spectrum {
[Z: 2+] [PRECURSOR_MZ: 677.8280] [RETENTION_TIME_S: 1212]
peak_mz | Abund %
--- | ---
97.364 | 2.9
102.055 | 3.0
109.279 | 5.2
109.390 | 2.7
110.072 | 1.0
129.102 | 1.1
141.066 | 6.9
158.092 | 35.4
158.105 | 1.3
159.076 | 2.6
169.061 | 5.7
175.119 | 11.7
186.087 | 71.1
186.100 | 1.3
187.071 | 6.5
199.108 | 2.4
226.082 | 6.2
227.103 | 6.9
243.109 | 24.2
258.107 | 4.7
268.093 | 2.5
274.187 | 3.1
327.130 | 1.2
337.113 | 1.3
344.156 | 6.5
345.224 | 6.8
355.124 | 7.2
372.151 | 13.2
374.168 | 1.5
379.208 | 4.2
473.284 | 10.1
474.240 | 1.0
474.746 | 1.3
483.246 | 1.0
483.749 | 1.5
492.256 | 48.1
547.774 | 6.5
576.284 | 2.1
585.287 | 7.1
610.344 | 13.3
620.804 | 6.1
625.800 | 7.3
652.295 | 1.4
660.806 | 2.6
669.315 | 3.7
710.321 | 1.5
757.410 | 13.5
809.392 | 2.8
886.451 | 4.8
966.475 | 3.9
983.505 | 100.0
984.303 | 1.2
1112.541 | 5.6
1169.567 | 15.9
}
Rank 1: NAGEPEFHQAVR
Estimated confidence: 0.99
Modified residues: none
Error: -0.8 ppm
Bonds covered: 11 of 11
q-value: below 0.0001
Observed mass: 1353.641 Da
Residues whose order the peaks leave open: none
Marked peaks:
175.119 → y1
274.187 → y2
345.224 → y3
473.284 → y4
610.344 → y5
757.410 → y6
379.208 → y6++
886.451 → y7
983.505 → y8
492.256 → y8++
1112.541 → y9
1169.567 → y10
585.287 → y10++
620.804 → y11++
186.087 → b2
243.109 → b3
372.151 → b4
966.475 → y8-NH3
483.246 → y8-H2O++
547.774 → y9-H2O++
576.284 → y10-H2O++
169.061 → b2-NH3
226.082 → b3-NH3
355.124 → b4-NH3
158.092 → a2
344.156 → a4
669.315 → parent-NH3++
159.076 → int GE-CO
187.071 → int GE
199.108 → int EP-CO
227.103 → int EP
258.107 → int AGE
374.168 → int PEF
710.321 → int PEFHQA
102.055 → Imm-E
110.072 → Imm-H

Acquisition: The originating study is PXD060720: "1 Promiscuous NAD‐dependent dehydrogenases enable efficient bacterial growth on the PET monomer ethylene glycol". organism=Paracoccus denitrificans SD1. Sample details: material: cells. Proteolysis was carried out with trypsin. Spectra from Orbitrap Exploris 480, fragmentation method HCD.